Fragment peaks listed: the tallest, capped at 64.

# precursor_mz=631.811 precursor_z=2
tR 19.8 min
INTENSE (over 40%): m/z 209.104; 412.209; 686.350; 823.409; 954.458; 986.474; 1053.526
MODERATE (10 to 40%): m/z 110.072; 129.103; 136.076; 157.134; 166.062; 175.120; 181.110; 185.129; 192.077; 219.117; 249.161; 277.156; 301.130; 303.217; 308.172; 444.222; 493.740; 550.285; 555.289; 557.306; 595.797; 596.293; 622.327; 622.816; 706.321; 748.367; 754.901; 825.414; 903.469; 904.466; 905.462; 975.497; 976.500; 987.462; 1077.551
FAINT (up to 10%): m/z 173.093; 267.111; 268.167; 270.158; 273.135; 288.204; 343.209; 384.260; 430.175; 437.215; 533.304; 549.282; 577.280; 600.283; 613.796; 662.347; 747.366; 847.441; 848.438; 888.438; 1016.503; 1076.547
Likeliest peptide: YLYHELGPDR
Match probability: 90%
Mods: none
Matched intensity: 41%
Bond coverage: 7 of 9
Source protein: Heterodisulfide reductase (GFC01_12475, A0A6N7ISK2)
Location: 125-134
Observed mass: 1261.607 Da
Peptide ends: one end was not made by the enzyme
Annotated peaks:
- y6, 686.350
- y8, 986.474
- y7++, 412.209
- y7, 823.409
- y8++, 493.740
- y1, 175.120
- y5, 557.306
- a2, 249.161
- immonium Y, 136.076
- immonium H, 110.072
- y4, 444.222
- b2, 277.156
- y9++, 550.285
- b5, 706.321
- internal LGP, 268.167
- internal YHE, 430.175
- a4, 549.282
- internal HELG, 437.215
- b4, 577.280

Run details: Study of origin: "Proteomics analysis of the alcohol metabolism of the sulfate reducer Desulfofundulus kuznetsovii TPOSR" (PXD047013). Sample organism: Desulfofundulus sp. TPOSR. Sample conditions: strain: TPOSR (DSM 110707); genome: GCF_011393055.1; material: cells; treatment: lactate (20 mM) as electron donor; time: mid-exponential phase. enzyme=trypsin. Data were collected with HCD fragmentation on Orbitrap Exploris 480.